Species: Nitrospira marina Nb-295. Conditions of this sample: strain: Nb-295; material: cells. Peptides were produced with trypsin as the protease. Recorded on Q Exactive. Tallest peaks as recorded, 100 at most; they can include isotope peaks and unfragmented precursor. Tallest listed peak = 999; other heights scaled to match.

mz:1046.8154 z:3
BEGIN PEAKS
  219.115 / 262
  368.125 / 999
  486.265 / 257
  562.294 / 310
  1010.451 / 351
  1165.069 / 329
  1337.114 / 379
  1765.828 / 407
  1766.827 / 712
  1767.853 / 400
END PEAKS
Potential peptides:
1. GYM(ox)VSEEPDVHLPLALC(cam)C(cam)DGFFVTHTK - 60%
Peak labels:
486.265: y4
1765.828: y15
368.125: b3 +GYM(ox)
1767.853: b16
562.294: int PDVHL
1766.827: y15 M+1